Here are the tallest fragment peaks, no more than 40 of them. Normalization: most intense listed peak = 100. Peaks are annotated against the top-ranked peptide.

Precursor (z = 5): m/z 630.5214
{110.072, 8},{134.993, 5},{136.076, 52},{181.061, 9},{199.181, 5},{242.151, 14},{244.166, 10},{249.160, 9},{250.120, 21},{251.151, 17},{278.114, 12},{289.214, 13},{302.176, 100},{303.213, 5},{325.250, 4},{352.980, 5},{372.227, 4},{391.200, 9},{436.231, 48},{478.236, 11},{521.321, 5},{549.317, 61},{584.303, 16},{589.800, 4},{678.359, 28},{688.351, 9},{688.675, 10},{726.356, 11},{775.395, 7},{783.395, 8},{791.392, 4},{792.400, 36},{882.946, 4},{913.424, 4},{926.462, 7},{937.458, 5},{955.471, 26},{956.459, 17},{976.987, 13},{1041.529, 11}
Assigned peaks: {"303.213": "y2", "791.392": "y6", "1041.529": "y8", "589.800": "y9 2+", "726.356": "y12 2+", "882.946": "y15 2+", "926.462": "y16 2+", "976.987": "y17 2+", "251.151": "b2", "436.231": "b4", "549.317": "b5", "678.359": "b6", "792.400": "b7", "955.471": "b8", "478.236": "b8 2+", "937.458": "b8-H2O", "521.321": "a5", "242.151": "int(QI)", "250.120": "int(NY-CO)", "278.114": "int(NY)", "391.200": "int(NYL)", "110.072": "imm. H", "136.076": "imm. Y"}
Candidate: HLGQIENYLQTSSLLASDHHLTEEERK
Probability: 99%
Modifications: none; Calculated mass: 3147.5585 Da; Mass error: +3.8 ppm; Cleavages seen: 14 of 26; From protein: Trafficking protein particle complex subunit 10 (TRAPPC10, P48553); Organism: Homo sapiens; Neutral mass: 3147.571 Da; Residues the ladder does not order: H1-L2, G3-Q4, L9-Q10, S13-L15, A16-D18, H20-L21, T22-E25, R26-K27

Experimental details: This one is from Homo sapiens. The proteins were cleaved with trypsin. The method of fragmentation was HCD.